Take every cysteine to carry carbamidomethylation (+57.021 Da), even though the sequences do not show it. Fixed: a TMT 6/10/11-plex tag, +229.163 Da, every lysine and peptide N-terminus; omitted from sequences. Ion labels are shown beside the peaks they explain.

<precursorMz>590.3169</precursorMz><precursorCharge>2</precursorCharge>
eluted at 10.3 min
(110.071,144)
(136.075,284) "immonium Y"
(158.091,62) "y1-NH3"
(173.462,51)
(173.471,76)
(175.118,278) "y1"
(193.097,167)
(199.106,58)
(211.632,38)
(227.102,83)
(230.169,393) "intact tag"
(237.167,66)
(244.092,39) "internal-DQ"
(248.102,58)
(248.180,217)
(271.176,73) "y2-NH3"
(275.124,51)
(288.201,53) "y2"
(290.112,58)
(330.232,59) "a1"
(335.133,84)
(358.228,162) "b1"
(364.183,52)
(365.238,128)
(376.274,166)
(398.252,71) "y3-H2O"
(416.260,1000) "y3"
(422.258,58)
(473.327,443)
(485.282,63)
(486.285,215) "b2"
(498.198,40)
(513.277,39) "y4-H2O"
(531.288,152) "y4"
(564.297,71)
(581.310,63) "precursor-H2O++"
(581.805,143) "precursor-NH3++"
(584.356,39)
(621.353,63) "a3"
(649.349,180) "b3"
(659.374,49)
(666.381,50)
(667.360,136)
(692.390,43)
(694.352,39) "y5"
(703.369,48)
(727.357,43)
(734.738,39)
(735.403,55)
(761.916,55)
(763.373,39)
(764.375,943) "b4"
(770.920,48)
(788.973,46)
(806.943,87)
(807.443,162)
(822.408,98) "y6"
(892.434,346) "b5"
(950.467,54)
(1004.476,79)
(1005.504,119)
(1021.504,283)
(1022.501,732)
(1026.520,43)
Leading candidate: QQYDQLR
Match confidence: confident, 99%
Could also be: -
Mods: only the fixed ones
Chemical formula: C48[13C]4H83N14[15N]O16
Theoretical neutral mass: 1178.6247 Da
Error: -4.6 ppm
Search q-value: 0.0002
Source protein: peptidylprolyl isomerase (CTHT_0046150, G0S9J9)
Position in protein: 273-279

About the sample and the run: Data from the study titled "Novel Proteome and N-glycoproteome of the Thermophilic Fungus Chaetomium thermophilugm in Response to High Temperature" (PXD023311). Sample organism: Thermochaetoides thermophila. Sample conditions: strain: CGMCC 3.17990; material: mycelium; medium: CCM medium; time: 3 days growth; temperature: 30, 50 and 55 °C mixed in one TMT set; fraction: 10. The enzyme used for digestion was trypsin. The mass spectrometer used was Q Exactive Plus, with HCD as the fragmentation method.